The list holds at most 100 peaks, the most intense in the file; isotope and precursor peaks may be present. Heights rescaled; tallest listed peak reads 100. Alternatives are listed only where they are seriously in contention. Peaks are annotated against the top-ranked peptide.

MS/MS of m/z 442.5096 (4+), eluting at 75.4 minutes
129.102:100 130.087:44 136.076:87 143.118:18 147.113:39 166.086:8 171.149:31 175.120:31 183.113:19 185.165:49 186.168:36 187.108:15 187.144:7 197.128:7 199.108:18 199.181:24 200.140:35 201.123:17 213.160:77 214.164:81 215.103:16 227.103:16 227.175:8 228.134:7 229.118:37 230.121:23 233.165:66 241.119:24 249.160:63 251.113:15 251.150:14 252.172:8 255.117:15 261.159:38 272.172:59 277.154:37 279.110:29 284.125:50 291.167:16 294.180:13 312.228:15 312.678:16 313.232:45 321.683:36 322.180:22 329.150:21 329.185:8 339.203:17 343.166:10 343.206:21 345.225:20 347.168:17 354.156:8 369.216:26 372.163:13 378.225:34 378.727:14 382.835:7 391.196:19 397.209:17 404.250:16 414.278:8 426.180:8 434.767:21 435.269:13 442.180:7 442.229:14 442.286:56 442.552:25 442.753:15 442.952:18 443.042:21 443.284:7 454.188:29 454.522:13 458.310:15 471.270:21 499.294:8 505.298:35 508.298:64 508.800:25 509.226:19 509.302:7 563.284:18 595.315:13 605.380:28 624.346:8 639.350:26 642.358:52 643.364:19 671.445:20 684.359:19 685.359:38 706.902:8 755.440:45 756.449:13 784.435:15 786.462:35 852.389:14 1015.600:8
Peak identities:
147.113  y1 +K
291.167  y3 +GS
404.250  y4 +I
505.298  y5 +T
642.358  y6 +H
321.683  y6²⁺
755.440  y7 +L
378.225  y7²⁺
434.767  y8²⁺ +L
1015.600  y9 +F
508.298  y9²⁺
339.203  y9³⁺
471.270  y13³⁺
228.134  b2 +NL
639.350  b6
129.102  y1-H2O
130.087  y1-NH3
624.346  y6-H2O
312.678  y6-H2O²⁺
369.216  y7-H2O²⁺
499.294  y9-H2O²⁺
200.140  a2
284.125  PEG internal
397.209  PEGI internal
378.727  y7²⁺ iso1
435.269  y8²⁺ iso1
508.800  y9²⁺ iso1
509.302  y9²⁺ iso2
643.364  y6 iso1
756.449  y7 iso1
Candidate peptides:
#1 NLKPEGIFLLHTIGSK | high, 99%
PTMs: none | Chemical formula: C82H135N21O22 | Mass error: +0.1 ppm | Intensity explained: 33% | Cleavages seen: 11 of 15 | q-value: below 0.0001 | Residues whose order the peaks leave open: N1-L2, P4-G6, G14-S15

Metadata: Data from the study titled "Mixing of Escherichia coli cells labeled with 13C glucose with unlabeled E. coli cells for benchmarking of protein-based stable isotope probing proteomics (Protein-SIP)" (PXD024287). The sample under study is from Escherichia coli. Sample details: strain: K-12; material: cell pellet; medium: M9 minimal medium with glucose. The proteins had been digested by trypsin. Acquired on Q Exactive Plus with HCD.